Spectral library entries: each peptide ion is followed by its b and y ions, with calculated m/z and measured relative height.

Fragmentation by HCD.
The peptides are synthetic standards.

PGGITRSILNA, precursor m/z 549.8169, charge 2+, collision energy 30
155.0815 = 28% b2; 204.0979 = 63% y2; 212.1030 = 33% b3; 317.1819 = 14% y3; 325.1870 = 18% b4;
391.7296 = 8% b8²⁺; 426.2347 = 5% b5; 430.2660 = 4% y4; 448.2716 = 14% b9²⁺; 505.2931 = 19% b10²⁺;
582.3358 = 9% b6; 669.3679 = 14% b7; 673.3992 = 8% y6; 774.4468 = 83% y7; 782.4519 = 55% b8;
887.5309 = 11% y8; 895.5359 = 100% b9; 944.5524 = 55% y9; 1009.5789 = 8% b10

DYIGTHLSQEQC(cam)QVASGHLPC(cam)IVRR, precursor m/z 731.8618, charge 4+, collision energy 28
175.1190 = 9% y1; 279.0975 = 27% b2; 392.1816 = 6% b3; 398.8890 = 3% y10³⁺; 400.7316 = 5% y6²⁺;
422.5680 = 4% y11³⁺; 457.2737 = 3% y7²⁺; 525.8031 = 3% y8²⁺; 551.6206 = 4% y14³⁺; 554.3138 = 10% y9²⁺;
572.7671 = 6% b10²⁺; 597.8298 = 31% y10²⁺; 633.3484 = 100% y11²⁺; 636.7964 = 4% b11²⁺; 682.8826 = 66% y12²⁺;
687.3097 = 4% b6; 746.9119 = 44% y13²⁺; 792.3988 = 6% y20³⁺; 800.3937 = 7% b7; 826.9272 = 47% y14²⁺;
845.0886 = 13% y22³⁺; 882.7832 = 10% y23³⁺; 887.4258 = 6% b8; 890.9565 = 13% y15²⁺; 909.4098 = 3% b16²⁺;
955.4778 = 6% y16²⁺; 1015.4843 = 7% b9; 1019.5071 = 3% y17²⁺; 1063.0231 = 8% y18²⁺; 1119.5652 = 4% y19²⁺;
1144.5270 = 13% b10; 1272.5854 = 11% b11

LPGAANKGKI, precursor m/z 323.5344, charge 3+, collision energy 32
132.1019 = 27% y1; 211.1441 = 3% b2; 260.1969 = 25% y2; 315.7003 = 14% y6²⁺; 317.2183 = 51% y3;
351.2189 = 15% y7²⁺; 379.7296 = 27% y8²⁺; 428.2560 = 41% y9²⁺; 445.3133 = 53% y4; 559.3562 = 31% y5;
630.3933 = 51% y6; 701.4304 = 22% y7; 758.4519 = 100% y8

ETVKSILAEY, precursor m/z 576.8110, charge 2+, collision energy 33
182.0812 = 100% y1; 231.0975 = 7% b2; 311.1237 = 6% y2; 330.1660 = 3% b3; 382.1609 = 4% y3;
386.2342 = 1% b7²⁺; 458.2609 = 4% b4; 545.2930 = 6% b5; 658.3770 = 11% b6; 771.4611 = 14% b7;
823.4560 = 4% y7; 842.4982 = 17% b8; 922.5244 = 3% y8; 971.5408 = 8% b9

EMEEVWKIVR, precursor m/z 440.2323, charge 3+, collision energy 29
175.1190 = 20% y1; 258.1868 = 11% y4²⁺; 261.0904 = 6% b2; 274.1874 = 28% y2; 351.2265 = 55% y5²⁺;
387.2714 = 72% y3; 390.1329 = 4% b3; 400.7607 = 45% y6²⁺; 465.2820 = 48% y7²⁺; 515.3664 = 71% y4;
529.8033 = 100% y8²⁺; 595.3235 = 17% y9²⁺; 701.4457 = 66% y5; 800.5141 = 17% y6; 929.5567 = 5% y7

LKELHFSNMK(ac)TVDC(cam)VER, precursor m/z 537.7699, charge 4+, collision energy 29
175.1190 = 15% y1; 242.1863 = 5% b2; 282.1339 = 3% y4²⁺; 304.1616 = 14% y2; 311.1896 = 2% b5²⁺;
339.6474 = 5% y5²⁺; 371.2289 = 2% b3; 389.1816 = 3% y6²⁺; 403.2299 = 22% y3; 457.9078 = 12% b11³⁺;
484.3130 = 3% b4; 485.2613 = 13% b8²⁺; 550.7815 = 25% b9²⁺; 563.2606 = 46% y4; 621.3719 = 8% b5;
635.8343 = 21% b10²⁺; 678.2875 = 100% y5; 686.3581 = 20% b11²⁺; 768.4403 = 6% b6; 777.3560 = 28% y6;
793.4058 = 3% b13²⁺; 855.4723 = 2% b7; 878.4036 = 28% y7; 969.5153 = 5% b8; 1100.5558 = 5% b9

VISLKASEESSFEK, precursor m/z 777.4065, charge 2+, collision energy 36
147.1128 = 30% y1; 213.1598 = 60% b2; 276.1554 = 18% y2; 300.1918 = 60% b3; 413.2758 = 3% b4;
423.2238 = 21% y3; 510.2558 = 19% y4; 571.2722 = 26% y10²⁺; 597.2878 = 27% y5; 612.4079 = 11% b6;
671.3303 = 21% y12²⁺; 726.3304 = 15% y6; 727.8723 = 10% y13²⁺; 855.3730 = 13% y7; 942.4051 = 55% y8;
957.5251 = 3% b9; 1013.4422 = 100% y9; 1141.5371 = 39% y10; 1254.6212 = 5% y11; 1341.6532 = 27% y12

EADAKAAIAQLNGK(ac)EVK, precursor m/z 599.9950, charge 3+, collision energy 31
147.1128 = 11% y1; 201.0870 = 6% b2; 246.1812 = 9% y2; 316.1139 = 2% b3; 358.7005 = 2% y6²⁺;
375.2238 = 7% y3; 385.7058 = 1% b8²⁺; 415.2425 = 3% y7²⁺; 545.3293 = 6% y4; 586.2831 = 5% b6;
602.3508 = 40% y5; 657.3203 = 17% b7; 706.4170 = 1% y13²⁺; 716.3937 = 100% y6; 741.9355 = 2% y14²⁺;
770.4043 = 14% b8; 799.4490 = 6% y15²⁺; 829.4778 = 67% y7; 834.9676 = 2% y16²⁺; 841.4414 = 15% b9;
957.5364 = 15% y8; 969.5000 = 15% b10; 1028.5735 = 13% y9; 1141.6576 = 3% y10; 1212.6947 = 1% y11

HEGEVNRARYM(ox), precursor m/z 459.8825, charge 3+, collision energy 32
166.0532 = 22% y1; 267.1088 = 53% b2; 324.1302 = 6% b3; 329.1166 = 8% y2; 453.1729 = 27% b4;
463.2373 = 10% y7²⁺; 525.2654 = 18% b9²⁺; 556.2693 = 71% y9²⁺; 620.7906 = 100% y10²⁺

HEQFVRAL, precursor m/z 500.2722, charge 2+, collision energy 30
132.1019 = 1% y1; 203.1390 = 3% y2; 267.1088 = 75% b2; 359.2401 = 9% y3; 395.1674 = 6% b3;
399.2063 = 15% b6²⁺; 434.7249 = 7% b7²⁺; 458.3085 = 8% y4; 542.2358 = 6% b4; 605.3770 = 24% y5;
641.3042 = 4% b5; 733.4355 = 100% y6; 862.4781 = 90% y7

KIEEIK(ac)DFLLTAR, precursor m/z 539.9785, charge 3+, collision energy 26
175.1190 = 4% y1; 230.6475 = 5% y4²⁺; 242.1863 = 2% b2; 246.1561 = 6% y2; 287.1896 = 3% y5²⁺;
347.2037 = 37% y3; 360.7238 = 3% y6²⁺; 371.2289 = 5% b3; 392.2342 = 7% b6²⁺; 449.7477 = 13% b7²⁺;
460.2878 = 100% y4; 500.2715 = 7% b4; 503.2900 = 6% y8²⁺; 523.2819 = 7% b8²⁺; 559.8320 = 2% y9²⁺;
573.3719 = 46% y5; 579.8239 = 4% b9²⁺; 613.3555 = 20% b5; 720.4403 = 18% y6; 783.4611 = 10% b6;
835.4672 = 33% y7; 898.4880 = 48% b7; 1005.5728 = 2% y8; 1045.5564 = 42% b8; 1158.6405 = 14% b9

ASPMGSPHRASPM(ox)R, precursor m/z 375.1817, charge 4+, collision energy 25
159.0764 = 24% b2; 175.1190 = 4% y1; 210.1072 = 2% y3²⁺; 307.8168 = 3% b9³⁺; 323.1679 = 7% y8³⁺;
352.1785 = 2% y9³⁺; 367.1923 = 4% y6²⁺; 371.1857 = 6% y10³⁺; 414.8658 = 16% y11³⁺; 419.2071 = 3% y3;
435.7218 = 6% y7²⁺; 441.8693 = 3% b13³⁺; 447.2168 = 81% y12³⁺; 461.2216 = 2% b9²⁺; 476.2274 = 3% y13³⁺;
484.2482 = 19% y8²⁺; 527.7642 = 7% y9²⁺; 556.2749 = 100% y10²⁺; 577.2762 = 2% y5; 621.7952 = 68% y11²⁺

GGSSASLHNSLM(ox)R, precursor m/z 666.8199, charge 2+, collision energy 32
175.1190 = 27% y1; 202.0822 = 16% b3; 360.1514 = 12% b5; 387.1898 = 27% y6²⁺; 443.7318 = 15% y7²⁺;
447.1834 = 10% b6; 487.2478 = 34% y8²⁺; 522.2704 = 16% y4; 522.7664 = 22% y9²⁺; 560.2675 = 8% b7;
566.2824 = 17% y10²⁺; 609.7984 = 15% y11²⁺; 636.3134 = 63% y5; 638.3091 = 17% y12²⁺; 697.3264 = 34% b8;
773.3723 = 100% y6; 811.3693 = 17% b9; 886.4564 = 43% y7; 973.4884 = 69% y8; 1011.4854 = 9% b11;
1044.5255 = 15% y9

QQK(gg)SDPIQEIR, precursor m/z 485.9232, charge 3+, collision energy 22
175.1190 = 2% y1; 257.1244 = 2% b2; 273.1557 = 5% y4²⁺; 288.2030 = 6% y2; 351.1643 = 4% b5²⁺;
378.2242 = 46% y6²⁺; 399.6907 = 4% b6²⁺; 417.2456 = 15% y3; 435.7376 = 3% y7²⁺; 456.2327 = 11% b7²⁺;
520.2620 = 2% b8²⁺; 545.3042 = 100% y4; 600.3226 = 6% y9²⁺; 658.3882 = 7% y5; 664.3519 = 1% y10²⁺;
701.3213 = 8% b5; 755.4410 = 13% y6; 798.3741 = 2% b6; 870.4680 = 1% y7; 911.4581 = 2% b7